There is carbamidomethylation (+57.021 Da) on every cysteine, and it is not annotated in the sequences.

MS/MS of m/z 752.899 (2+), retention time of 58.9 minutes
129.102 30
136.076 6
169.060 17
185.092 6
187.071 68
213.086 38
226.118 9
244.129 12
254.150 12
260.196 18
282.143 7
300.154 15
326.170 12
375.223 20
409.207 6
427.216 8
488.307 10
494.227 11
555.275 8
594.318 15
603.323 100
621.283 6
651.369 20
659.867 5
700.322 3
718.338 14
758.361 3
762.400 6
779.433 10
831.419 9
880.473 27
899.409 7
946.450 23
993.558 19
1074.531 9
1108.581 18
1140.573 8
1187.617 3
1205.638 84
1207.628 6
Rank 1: EGLPDLTQYLDKL
How sure: 0.99
Not ruled out: nothing close
Chemical formula: C68H109N15O23; Neutral mass: 1503.783 Da; Stretches of unproven order: E1-G2, K12-L13
Peak identities:
- 603.32: y10^2
- 1205.64: y10
- 187.07: b2
- 213.09: internal-PD
- 880.47: y7
- 651.37: y5
- 375.22: y3
- 993.56: y8
- 1108.58: y9
- 260.20: y2
- 169.06: b2-H2O
- 300.15: b3
- 594.32: y10-H2O^2
- 718.34: internal-PDLTQY
- 244.13: internal-DK
- 326.17: internal-LPD
- 494.23: b5-H2O
- 779.43: y6
- 488.31: y4
- 555.28: internal-PDLTQ
- 427.22: internal-PDLT
- 282.14: b3-H2O
- 762.40: y6-NH3
- 136.08: Y immonium
- 185.09: internal-PD-CO
- 659.87: y11^2
- 1187.62: y10-H2O

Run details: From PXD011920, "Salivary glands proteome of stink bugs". The sample: material: salivary glands (mature females); extract: soluble protein, trypsin digest. The protein sample was treated with trypsin for digestion. Acquisition was done on Q Exactive Plus.